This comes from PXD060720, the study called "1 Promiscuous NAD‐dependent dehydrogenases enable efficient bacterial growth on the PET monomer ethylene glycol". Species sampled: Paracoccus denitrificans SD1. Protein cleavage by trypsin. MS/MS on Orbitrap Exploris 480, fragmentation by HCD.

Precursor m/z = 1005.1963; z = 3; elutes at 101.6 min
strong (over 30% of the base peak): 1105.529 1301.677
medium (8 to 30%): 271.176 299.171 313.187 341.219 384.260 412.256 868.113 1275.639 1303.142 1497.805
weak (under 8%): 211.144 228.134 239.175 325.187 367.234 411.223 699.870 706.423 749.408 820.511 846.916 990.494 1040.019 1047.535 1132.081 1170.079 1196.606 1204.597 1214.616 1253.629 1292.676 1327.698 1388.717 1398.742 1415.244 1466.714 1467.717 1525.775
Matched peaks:
* 1301.677 = y24 2+
* 1105.529 = y10
* 299.171 = int(AAGV)
* 384.260 = a5
* 313.187 = b4
* 1275.639 = y12
* 412.256 = b5
* 1196.606 = y22 2+
* 1204.597 = y11
* 1132.081 = y21 2+
* 1388.717 = y13
* 1525.775 = y14
* 325.187 = int(AGVP)
* 1040.019 = y19 2+
* 211.144 = int(PI)
* 367.234 = int(GVPI)
* 1415.244 = y27 2+
* 1292.676 = y24-H2O 2+
* 411.223 = int(PIEA)
* 228.134 = int(AGV)
Proposed sequence: IAAGVPIEAISEISHHIAVPTTMLSGQDR
Certainty: 90%
Lower-ranked matches: nothing close
Calculated monoisotopic mass: 3012.5703 Da
Intensity explained: 69%
Backbone bonds with an ion: 11 of 28
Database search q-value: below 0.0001
Protein: LexA repressor (lexA, A1B3Z0)
Observed mass: 3012.567 Da